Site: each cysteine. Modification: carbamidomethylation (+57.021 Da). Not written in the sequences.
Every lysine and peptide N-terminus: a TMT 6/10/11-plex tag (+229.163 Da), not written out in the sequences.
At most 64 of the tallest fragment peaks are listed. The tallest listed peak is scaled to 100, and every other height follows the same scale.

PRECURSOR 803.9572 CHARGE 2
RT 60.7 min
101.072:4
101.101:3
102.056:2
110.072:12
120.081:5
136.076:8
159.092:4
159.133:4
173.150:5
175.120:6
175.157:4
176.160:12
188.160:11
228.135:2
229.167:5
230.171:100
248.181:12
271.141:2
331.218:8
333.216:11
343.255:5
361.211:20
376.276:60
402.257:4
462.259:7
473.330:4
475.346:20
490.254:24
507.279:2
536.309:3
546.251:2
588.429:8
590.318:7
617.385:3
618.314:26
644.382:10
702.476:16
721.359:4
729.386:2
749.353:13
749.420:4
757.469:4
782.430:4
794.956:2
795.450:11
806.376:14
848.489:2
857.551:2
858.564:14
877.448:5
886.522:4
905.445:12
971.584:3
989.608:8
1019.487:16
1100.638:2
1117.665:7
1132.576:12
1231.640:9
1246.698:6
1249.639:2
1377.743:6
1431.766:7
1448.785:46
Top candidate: MEQMGVNLVK
Probability correct: 99%
Modified residues: only the fixed ones
Calculated monoisotopic mass: 1605.8988 Da
Error: +0.6 ppm
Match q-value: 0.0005
Ions assigned: [(101.072, "imm(Q)"), (102.056, "imm(E)"), (228.135, "int. NL"), (230.171, "tag ion"), (271.141, "int. GVN"), (333.216, "a1"), (361.211, "b1"), (376.276, "y1"), (462.259, "a2"), (475.346, "y2"), (490.254, "b2"), (588.429, "y3"), (590.318, "a3"), (618.314, "b3"), (702.476, "y4"), (721.359, "a4"), (749.353, "b4"), (794.956, "p-H2O++"), (795.450, "p-NH3++"), (806.376, "b5"), (858.564, "y6"), (877.448, "a6"), (905.445, "b6"), (989.608, "y7"), (1019.487, "b7"), (1100.638, "y8-NH3"), (1117.665, "y8"), (1132.576, "b8"), (1231.640, "b9"), (1246.698, "y9")]

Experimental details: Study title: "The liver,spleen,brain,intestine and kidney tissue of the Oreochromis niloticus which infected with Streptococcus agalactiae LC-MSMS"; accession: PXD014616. Organism: Oreochromis niloticus niloticus. Tissue lysis in urea/SDS, reduction, alkylation, trypsin digestion, TMT labelling, pooling, high-pH reversed-phase fractionation, then nanoLC C18 with Q Exactive MS/MS (m/z 350-1300). Recorded for this sample: fraction: 5. Proteolytic enzyme: trypsin. MS/MS on Q Exactive, fragmentation by HCD.